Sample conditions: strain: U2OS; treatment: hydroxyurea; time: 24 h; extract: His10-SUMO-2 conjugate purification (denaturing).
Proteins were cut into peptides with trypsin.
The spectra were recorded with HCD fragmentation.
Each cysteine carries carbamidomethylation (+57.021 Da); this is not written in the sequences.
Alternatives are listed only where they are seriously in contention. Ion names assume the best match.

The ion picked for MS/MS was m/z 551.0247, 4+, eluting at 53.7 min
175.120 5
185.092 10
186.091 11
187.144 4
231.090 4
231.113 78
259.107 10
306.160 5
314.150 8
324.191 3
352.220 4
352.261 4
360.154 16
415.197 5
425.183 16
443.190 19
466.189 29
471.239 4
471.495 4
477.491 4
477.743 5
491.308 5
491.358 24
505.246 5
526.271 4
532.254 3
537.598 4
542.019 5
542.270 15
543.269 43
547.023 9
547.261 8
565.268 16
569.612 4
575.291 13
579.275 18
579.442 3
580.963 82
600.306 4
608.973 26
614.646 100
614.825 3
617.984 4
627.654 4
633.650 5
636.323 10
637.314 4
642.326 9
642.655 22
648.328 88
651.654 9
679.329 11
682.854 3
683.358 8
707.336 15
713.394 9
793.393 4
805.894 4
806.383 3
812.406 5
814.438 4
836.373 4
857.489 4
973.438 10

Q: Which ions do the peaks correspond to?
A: [(175.120, "y1"), (306.160, "y2"), (466.189, "y3"), (579.275, "y4"), (707.336, "y5"), (836.373, "y6"), (973.438, "y7"), (565.268, "y8^2"), (679.329, "y10^2"), (505.246, "y11^3"), (543.269, "y12^3"), (580.963, "y13^3"), (614.646, "y14^3"), (648.328, "y15^3"), (259.107, "b2"), (360.154, "b3"), (614.825, "b10^2"), (683.358, "b11^2"), (805.894, "y12-NH3^2"), (443.190, "b4-H2O"), (231.113, "a2")]

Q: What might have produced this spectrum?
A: [-17.0265]-QFTTLNRLDRHEQICMR
Confidence: 0.99
Alternatives: -

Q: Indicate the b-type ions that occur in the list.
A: b2, b3, b10 and b11.

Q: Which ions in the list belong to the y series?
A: y1, y2, y3, y4, y5, y6, y7, y8, y10, y11, y12, y13, y14 and y15.